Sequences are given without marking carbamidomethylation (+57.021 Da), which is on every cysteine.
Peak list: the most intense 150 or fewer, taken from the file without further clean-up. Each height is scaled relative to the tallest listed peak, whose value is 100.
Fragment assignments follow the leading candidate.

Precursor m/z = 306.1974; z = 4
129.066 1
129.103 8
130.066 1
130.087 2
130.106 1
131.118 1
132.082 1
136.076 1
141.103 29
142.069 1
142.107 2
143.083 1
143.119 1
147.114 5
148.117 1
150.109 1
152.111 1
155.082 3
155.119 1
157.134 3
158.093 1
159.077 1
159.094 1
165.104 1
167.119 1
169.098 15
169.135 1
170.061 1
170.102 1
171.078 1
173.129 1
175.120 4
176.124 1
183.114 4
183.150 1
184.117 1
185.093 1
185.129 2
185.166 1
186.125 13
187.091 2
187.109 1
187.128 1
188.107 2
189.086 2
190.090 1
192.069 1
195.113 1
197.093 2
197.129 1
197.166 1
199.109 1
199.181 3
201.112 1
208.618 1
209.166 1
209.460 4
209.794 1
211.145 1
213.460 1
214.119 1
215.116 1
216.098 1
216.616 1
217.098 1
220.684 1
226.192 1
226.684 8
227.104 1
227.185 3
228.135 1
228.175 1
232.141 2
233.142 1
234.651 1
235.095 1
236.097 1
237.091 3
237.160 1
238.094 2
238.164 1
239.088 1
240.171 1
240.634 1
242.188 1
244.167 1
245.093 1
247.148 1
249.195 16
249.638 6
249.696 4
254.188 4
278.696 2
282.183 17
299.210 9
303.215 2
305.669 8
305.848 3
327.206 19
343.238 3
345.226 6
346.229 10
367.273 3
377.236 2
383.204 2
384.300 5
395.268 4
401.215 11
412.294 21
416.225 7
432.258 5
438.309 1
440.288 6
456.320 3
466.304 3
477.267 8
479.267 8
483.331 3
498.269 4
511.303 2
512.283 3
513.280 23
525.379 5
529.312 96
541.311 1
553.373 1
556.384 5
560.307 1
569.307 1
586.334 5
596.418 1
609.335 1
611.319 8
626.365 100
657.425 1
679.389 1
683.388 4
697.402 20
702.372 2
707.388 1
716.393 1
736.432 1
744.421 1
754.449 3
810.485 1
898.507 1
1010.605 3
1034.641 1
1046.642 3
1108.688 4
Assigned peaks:
- y1, 147.114
- y2, 303.215
- y2++, 152.111
- y10, 1108.688
- b2, 185.129
- b3, 282.183
- b4, 395.268
- y1-H2O, 129.103
- y1-NH3, 130.087
- y7-NH3, 810.485
- b2-H2O, 167.119
- a2, 157.134
- a3, 254.188
- a4, 367.273
- y1-H2O M+1, 130.106
- y1 M+1, 148.117
Likeliest peptide: LAPLTTPKPRK
Est. probability: 0.90
Modified residues: none | Elemental formula: C56H100N16O14 | Calculated mass: 1220.7605 Da | Error: +0.0 ppm | Share of listed intensity explained: 9% | Bonds covered: 6 of 10 | Observed mass: 1220.760 Da | Order not fixed by the main ion series: T5-P9

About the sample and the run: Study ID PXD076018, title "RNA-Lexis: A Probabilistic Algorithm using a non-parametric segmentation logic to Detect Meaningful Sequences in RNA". The sample analysed here came from Homo sapiens. The peptides come from proteins digested with trypsin. The instrument was Orbitrap Exploris 480. Fragment m/z values are singly charged equivalents where a charge could be assigned, and as recorded otherwise.